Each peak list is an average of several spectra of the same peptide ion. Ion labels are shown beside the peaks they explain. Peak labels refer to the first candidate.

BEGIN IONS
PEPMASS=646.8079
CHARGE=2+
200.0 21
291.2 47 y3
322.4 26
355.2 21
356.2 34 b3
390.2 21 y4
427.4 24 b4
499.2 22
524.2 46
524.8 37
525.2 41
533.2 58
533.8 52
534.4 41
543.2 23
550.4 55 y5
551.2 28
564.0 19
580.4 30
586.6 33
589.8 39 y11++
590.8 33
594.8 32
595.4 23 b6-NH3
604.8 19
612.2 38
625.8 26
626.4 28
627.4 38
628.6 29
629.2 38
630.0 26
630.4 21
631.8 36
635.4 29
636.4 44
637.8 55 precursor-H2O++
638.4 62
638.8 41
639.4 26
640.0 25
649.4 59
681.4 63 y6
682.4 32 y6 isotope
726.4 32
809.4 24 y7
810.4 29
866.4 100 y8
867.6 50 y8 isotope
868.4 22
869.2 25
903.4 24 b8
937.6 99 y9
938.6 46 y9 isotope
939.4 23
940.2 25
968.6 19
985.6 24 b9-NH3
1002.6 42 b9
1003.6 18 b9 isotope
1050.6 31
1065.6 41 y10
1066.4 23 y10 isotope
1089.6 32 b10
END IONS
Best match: NLQAGQMC(cam)VSGK (0.99)
PTMs: carbamidomethylation on C8; Chemical formula: C51H89N17O18S2; Theoretical neutral mass: 1291.6013 Da; Intensity explained: 40%; Cleavages seen: 10 of 11; Residues whose order the peaks leave open: G11-K12

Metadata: Taxonomy: Danio rerio. The fragmentation method was CID. Fragments were measured at unit resolution, so match them within 0.5 m/z.